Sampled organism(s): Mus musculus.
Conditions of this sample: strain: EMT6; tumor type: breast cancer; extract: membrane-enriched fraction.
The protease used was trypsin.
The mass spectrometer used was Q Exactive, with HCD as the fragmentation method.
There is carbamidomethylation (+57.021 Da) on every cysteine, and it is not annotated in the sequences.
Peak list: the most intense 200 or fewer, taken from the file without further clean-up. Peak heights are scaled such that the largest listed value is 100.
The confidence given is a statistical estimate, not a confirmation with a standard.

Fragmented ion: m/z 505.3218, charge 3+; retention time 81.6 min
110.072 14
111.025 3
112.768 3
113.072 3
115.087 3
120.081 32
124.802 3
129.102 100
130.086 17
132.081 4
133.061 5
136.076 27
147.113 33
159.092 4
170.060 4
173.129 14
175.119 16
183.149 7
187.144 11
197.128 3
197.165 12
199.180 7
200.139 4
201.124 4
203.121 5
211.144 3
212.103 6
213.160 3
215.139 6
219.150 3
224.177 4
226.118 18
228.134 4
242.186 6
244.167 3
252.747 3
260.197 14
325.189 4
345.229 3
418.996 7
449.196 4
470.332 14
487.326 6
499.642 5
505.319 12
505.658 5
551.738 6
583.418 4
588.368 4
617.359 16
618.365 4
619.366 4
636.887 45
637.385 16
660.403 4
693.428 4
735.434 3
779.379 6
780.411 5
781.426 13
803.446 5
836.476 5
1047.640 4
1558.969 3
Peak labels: 147.113 y1, 260.197 y2, 187.144 y3++, 470.332 y4, 583.418 y5, 636.887 y11++, 693.428 y12++, 242.186 b2, 129.102 y1-H2O, 130.086 y1-NH3, 224.177 b2-H2O, 499.642 precursor-NH3+++, 505.319 precursor+++, 325.189 internal-PQV, 110.072 imm H, 505.658 precursor+++ 13C, 637.385 y11++ 13C
Assignment: KLPQVEHVLPLLK
Chance of being right: 0.99
Runners-up: n/a
Formula: C72H124N18O17; Precursor mass error: +2.9 ppm; Matched intensity: 50%; Bond coverage: 7 of 12